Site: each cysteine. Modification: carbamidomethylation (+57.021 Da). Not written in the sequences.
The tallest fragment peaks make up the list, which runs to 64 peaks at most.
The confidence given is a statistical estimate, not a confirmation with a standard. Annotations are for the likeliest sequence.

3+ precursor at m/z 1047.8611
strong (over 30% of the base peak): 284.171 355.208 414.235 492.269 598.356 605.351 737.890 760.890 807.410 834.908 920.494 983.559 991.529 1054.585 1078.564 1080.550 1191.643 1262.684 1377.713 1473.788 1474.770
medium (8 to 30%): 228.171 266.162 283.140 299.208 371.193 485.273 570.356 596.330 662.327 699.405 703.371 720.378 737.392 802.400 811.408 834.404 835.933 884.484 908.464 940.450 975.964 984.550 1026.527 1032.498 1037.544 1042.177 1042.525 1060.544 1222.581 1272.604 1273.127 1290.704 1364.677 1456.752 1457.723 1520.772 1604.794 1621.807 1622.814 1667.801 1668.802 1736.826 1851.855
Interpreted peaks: 284.171 y2, 355.208 y3, 492.269 y4, 605.351 y5, 720.378 y6, 807.410 y7, 920.494 y8, 991.529 y9, 1078.564 y10, 1262.684 y12, 1377.713 y13, 1474.770 y14, 737.890 y14++, 1621.807 y15, 811.408 y15++, 1736.826 y16, 1851.855 y17, 1272.604 y24++, 1364.677 y26++, 1457.723 y28++, 228.171 b2, 299.208 b3, 414.235 b4, 485.273 b5, 598.356 b6, 699.405 b7, 884.484 b9, 983.559 b10, 1054.585 b11, 1191.643 b12, 596.330 b12++, 1290.704 b13, 703.371 b14++, 1520.772 b15, 760.890 b15++, 1667.801 b16, 834.404 b16++, 940.450 b18++, 975.964 b19++, 1032.498 b20++, 266.162 y2-H2O, 1060.544 y10-H2O, 1456.752 y14-H2O, 1604.794 y15-NH3, 802.400 y15-H2O++, 1026.527 precursor-CH4SO+++, 1042.177 precursor-NH3+++, 371.193 internal ADAL, 834.908 b16++ isotope, 1622.814 y15 isotope, 1668.802 b16 isotope
Best match: KVADALTNAVAHVDDM(+15.99)PN(+0.98)ALSALSDLHAHK (confidence 0.99)
Formula: C134H217N39O46S
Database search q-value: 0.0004
Protein match: Hemoglobin subunit alpha (HBA1, P69905)
Protein positions: 62-91
Protein's organism: Homo sapiens
Order not shown by the fragments: K1-V2, N8-A9, H29-K30

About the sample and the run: Sample species: Homo sapiens. Sample conditions: material: wound fluid; clinical group: fingertip amputation wound; treatment: silicone finger cap. Protease used: trypsin. Spectra were acquired on Q Exactive HF.